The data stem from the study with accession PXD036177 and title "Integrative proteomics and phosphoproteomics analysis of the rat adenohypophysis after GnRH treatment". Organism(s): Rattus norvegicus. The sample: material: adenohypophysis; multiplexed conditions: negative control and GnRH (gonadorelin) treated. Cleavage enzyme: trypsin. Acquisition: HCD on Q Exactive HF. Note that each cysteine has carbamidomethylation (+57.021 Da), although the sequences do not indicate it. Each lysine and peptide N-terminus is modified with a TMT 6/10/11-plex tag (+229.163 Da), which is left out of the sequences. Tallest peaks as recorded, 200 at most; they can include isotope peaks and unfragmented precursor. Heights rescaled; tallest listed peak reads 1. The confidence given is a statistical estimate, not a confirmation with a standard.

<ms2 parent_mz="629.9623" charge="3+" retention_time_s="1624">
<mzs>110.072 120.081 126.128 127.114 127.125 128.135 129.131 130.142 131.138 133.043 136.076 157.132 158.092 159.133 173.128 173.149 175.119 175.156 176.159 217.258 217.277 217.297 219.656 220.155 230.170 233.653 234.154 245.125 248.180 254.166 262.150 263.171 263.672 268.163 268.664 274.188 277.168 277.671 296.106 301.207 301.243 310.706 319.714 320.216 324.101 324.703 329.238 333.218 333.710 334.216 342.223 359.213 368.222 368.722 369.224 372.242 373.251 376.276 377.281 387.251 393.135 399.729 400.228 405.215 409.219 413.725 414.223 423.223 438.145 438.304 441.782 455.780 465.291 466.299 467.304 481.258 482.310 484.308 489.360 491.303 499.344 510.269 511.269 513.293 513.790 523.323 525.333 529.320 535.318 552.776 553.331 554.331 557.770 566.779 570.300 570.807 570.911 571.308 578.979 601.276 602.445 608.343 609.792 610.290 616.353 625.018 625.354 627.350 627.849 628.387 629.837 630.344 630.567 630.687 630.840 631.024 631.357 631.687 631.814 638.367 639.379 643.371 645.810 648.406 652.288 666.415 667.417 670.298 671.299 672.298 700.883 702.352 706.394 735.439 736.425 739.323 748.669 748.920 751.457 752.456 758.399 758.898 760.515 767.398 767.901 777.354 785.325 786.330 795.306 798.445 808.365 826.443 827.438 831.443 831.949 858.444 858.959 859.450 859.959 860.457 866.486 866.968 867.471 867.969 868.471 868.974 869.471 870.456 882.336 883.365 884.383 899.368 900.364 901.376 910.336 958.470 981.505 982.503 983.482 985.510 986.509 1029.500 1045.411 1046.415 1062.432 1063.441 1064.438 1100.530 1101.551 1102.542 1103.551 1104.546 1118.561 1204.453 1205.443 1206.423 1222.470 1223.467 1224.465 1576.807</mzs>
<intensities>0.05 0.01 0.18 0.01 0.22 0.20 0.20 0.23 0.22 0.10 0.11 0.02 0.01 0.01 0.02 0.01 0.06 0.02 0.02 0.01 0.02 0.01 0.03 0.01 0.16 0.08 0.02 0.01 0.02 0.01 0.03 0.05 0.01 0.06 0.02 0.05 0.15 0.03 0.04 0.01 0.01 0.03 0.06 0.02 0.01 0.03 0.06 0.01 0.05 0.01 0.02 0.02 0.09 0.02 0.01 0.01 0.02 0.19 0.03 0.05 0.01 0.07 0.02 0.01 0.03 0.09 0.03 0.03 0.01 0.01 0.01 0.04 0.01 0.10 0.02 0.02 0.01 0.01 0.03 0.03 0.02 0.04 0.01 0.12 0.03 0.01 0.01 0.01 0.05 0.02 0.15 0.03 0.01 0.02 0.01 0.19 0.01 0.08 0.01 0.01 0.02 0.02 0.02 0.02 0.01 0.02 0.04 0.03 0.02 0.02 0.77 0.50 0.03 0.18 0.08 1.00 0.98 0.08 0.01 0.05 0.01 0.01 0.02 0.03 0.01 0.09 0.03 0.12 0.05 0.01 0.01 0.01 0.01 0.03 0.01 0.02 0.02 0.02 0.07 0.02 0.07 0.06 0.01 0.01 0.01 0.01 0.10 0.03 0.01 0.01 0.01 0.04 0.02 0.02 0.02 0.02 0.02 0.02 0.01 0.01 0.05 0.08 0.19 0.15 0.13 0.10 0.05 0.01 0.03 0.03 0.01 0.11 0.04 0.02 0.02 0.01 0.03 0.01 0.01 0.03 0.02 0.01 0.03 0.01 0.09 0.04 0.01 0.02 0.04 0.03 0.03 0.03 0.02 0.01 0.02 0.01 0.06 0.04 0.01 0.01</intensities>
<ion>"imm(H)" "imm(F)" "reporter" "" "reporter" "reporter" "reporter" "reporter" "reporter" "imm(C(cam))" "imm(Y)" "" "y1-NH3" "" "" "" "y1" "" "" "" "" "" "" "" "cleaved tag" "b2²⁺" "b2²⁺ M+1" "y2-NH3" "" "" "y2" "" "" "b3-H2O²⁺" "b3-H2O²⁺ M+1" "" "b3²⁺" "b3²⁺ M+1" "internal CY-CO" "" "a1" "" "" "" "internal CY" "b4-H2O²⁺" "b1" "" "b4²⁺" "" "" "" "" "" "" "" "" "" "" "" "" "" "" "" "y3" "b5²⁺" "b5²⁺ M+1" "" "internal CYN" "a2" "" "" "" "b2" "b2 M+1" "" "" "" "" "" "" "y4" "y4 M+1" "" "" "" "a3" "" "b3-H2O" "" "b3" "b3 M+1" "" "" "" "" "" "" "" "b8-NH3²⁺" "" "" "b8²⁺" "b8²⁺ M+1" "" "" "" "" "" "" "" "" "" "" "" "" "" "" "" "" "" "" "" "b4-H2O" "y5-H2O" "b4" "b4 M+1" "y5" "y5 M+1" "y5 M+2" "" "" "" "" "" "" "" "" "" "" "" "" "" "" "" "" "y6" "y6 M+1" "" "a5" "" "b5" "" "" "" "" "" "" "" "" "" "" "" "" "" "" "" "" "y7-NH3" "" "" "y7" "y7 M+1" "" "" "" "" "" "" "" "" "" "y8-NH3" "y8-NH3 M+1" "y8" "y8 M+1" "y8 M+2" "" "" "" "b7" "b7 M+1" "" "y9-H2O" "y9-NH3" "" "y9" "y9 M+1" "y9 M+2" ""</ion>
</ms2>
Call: VHSLCYNDCTFSR
Match confidence: 99%
Alternatives: none
Modifications: only the fixed ones
Calculated monoisotopic mass: 1886.8606 Da
Error: +2.3 ppm
Backbone bonds with an ion: 12 of 12
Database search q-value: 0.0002
From protein: Endosome-lysosome associated apoptosis and autophagy regulator 1 (Elapor1, F1MAB2)
Location: 650-662
Protein's organism: Rattus norvegicus
Measured neutral mass: 1886.865 Da